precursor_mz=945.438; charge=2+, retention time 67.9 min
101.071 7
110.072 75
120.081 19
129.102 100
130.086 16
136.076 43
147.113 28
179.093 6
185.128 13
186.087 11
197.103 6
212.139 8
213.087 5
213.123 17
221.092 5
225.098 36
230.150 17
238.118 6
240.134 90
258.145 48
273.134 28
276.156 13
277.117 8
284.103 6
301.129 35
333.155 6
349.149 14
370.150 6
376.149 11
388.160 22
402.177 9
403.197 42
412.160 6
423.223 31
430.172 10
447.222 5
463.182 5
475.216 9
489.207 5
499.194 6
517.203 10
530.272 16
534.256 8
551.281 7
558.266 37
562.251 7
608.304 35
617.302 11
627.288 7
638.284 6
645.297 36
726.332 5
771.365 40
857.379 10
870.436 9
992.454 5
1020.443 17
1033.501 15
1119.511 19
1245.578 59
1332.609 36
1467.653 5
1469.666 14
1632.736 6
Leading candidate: (cam)-VTYHSPDYVYGQFEK, probability 0.70
Neutral mass: 1888.861 Da
Ion assignments:
- 129.102: a1
- 240.134: b2-H2O
- 110.072: imm. H
- 1245.578: y10
- 258.145: b2
- 136.076: imm. Y
- 403.197: b3-H2O
- 771.365: y6
- 558.266: b4
- 645.297: b5
- 225.098: internal HS
- 1332.609: y11
- 608.304: y5
- 301.129: internal YH
- 423.223: y3
- 147.113: y1
- 273.134: internal YH-CO
- 388.160: internal YHS
- 1119.511: b9
- 120.081: imm. F
- 230.150: a2
- 1020.443: b8
- 530.272: a4
- 130.086: y1-NH3
- 1033.501: y8
- 349.149: internal YGQ
- 1469.666: y12
- 276.156: y2
- 376.149: internal PDY
- 617.302: a5
- 186.087: internal GQ
- 857.379: b7
- 402.177: internal TYH
- 870.436: y7
- 475.216: internal PDYV
- 277.117: internal FE
- 534.256: y4-NH3
- 551.281: y4
- 627.288: b5-H2O
- 101.071: imm. Q
- 1632.736: y13
- 638.284: internal PDYVY
- 333.155: internal GQF
- 370.150: internal YHS-H2O
- 197.103: internal HS-CO
- 489.207: internal TYHS
- 1467.653: b12
- 221.092: internal YG
- 463.182: internal SPDY
- 726.332: y12-H2O++
- 213.087: internal PD

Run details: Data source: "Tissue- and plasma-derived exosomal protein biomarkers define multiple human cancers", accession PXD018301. Species listed for the study: Homo sapiens and Mus musculus. Conditions of this sample: strain: Pan02 (pancreatic cancer cell line); material: exosomes from cell culture supernatant; extract: sequential ultracentrifugation, tryptic digest. Enzyme: trypsin. Fragmentation | HCD.